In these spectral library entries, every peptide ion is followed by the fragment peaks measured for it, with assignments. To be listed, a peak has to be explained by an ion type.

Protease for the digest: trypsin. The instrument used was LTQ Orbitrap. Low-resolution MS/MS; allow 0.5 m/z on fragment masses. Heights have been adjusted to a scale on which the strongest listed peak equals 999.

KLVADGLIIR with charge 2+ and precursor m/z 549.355
BEGIN PEAKS
#1 [242.17,45] <b2>
#2 [288.19,54] <y2>
#3 [323.27,90] <b3-H2O>
#4 [341.32,105] <b3>
#5 [401.30,54] <y3>
#6 [412.37,114] <b4>
#7 [527.44,337] <b5>
#8 [528.39,129] <b5 13C>
#9 [540.18,319] <precursor-H2O++>
#10 [571.50,539] <y5>
#11 [572.50,183] <y5 13C>
#12 [686.58,255] <y6>
#13 [697.48,34] <b7>
#14 [757.55,569] <y7>
#15 [758.53,236] <y7 13C>
#16 [810.55,61] <b8>
#17 [811.51,24] <b8 13C>
#18 [856.60,999] <y8>
#19 [857.57,496] <y8 13C>
#20 [923.53,85] <b9>
#21 [924.61,25] <b9 13C>
#22 [969.63,760] <y9>
#23 [970.66,346] <y9 13C>
END PEAKS
Confidence: almost certain, 99%

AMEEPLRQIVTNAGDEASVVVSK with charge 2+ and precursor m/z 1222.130
BEGIN PEAKS
#1 [689.30,130] <y7>
#2 [818.30,619] <y8>
#3 [819.36,267] <y8 13C>
#4 [913.37,81] <b17++>
#5 [927.23,160] <a8>
#6 [990.17,222] <y10>
#7 [991.78,704] <y19++>
#8 [1056.69,859] <y20++>
#9 [1061.13,156] <y11>
#10 [1068.33,478] <b9>
#11 [1069.41,279] <b9 13C>
#12 [1167.39,999] <b10>
#13 [1168.40,601] <b10 13C>
#14 [1175.34,178] <y12>
#15 [1176.42,94] <y12 13C>
#16 [1212.81,331] <precursor-H2O++>
#17 [1268.42,169] <b11>
#18 [1276.33,341] <y13>
#19 [1277.46,131] <y13 13C>
#20 [1375.32,168] <y14>
#21 [1376.38,155] <y14 13C>
#22 [1382.42,142] <b12>
#23 [1453.45,305] <b13>
#24 [1454.56,212] <b13 13C>
#25 [1625.48,917] <b15>
#26 [1626.50,732] <b15 13C>
#27 [1754.42,310] <b16>
#28 [1755.44,240] <b16 13C>
#29 [1825.55,241] <b17>
#30 [1826.60,179] <b17 13C>
END PEAKS
Confidence: almost certain, 99%

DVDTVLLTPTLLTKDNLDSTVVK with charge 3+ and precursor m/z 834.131
BEGIN PEAKS
#1 [431.14,22] <b4>
#2 [511.98,160] <b5-H2O>
#3 [513.08,33] <b5-H2O 13C>
#4 [529.96,123] <b5>
#5 [530.99,35] <b5 13C>
#6 [624.98,30] <b6-H2O>
#7 [643.15,103] <b6>
#8 [644.18,41] <b6 13C>
#9 [738.13,23] <b7-H2O>
#10 [739.09,14] <b7-H2O 13C>
#11 [756.13,155] <b7>
#12 [822.26,157] <y15++>
#13 [872.88,278] <y16++>
#14 [927.05,21] <b17++>
#15 [929.63,415] <y17++>
#16 [976.88,75] <y18-H2O++>
#17 [986.21,999] <y18++>
#18 [1035.67,98] <y19++>
#19 [1086.36,40] <y20++>
#20 [1144.07,150] <y21++>
END PEAKS
Confidence: almost certain, 99%

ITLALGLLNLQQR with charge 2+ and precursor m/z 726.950
BEGIN PEAKS
#1 [303.14,279] <y2>
#2 [399.07,84] <b4>
#3 [431.17,793] <y3>
#4 [432.24,136] <y3 13C>
#5 [484.25,44] <a5>
#6 [494.14,100] <b5-H2O>
#7 [512.12,131] <b5>
#8 [544.33,351] <y4>
#9 [545.33,78] <y4 13C>
#10 [551.28,68] <b6-H2O>
#11 [569.18,83] <b6>
#12 [570.12,32] <b6 13C>
#13 [641.34,112] <y5-NH3>
#14 [658.35,999] <y5>
#15 [659.38,233] <y5 13C>
#16 [682.31,320] <b7>
#17 [683.35,104] <b7 13C>
#18 [718.23,507] <precursor-H2O++>
#19 [754.38,63] <y6-NH3>
#20 [771.33,473] <y6>
#21 [772.41,100] <y6 13C>
#22 [777.30,231] <b8-H2O>
#23 [778.18,138] <b8-H2O 13C>
#24 [795.20,483] <b8>
#25 [796.23,230] <b8 13C>
#26 [884.45,106] <y7>
#27 [885.51,49] <y7 13C>
#28 [941.42,395] <y8>
#29 [942.33,157] <y8 13C>
#30 [1022.30,540] <b10>
#31 [1023.30,255] <b10 13C>
#32 [1054.56,106] <y9>
#33 [1055.63,36] <y9 13C>
#34 [1125.57,32] <y10>
END PEAKS
Confidence: almost certain, 99%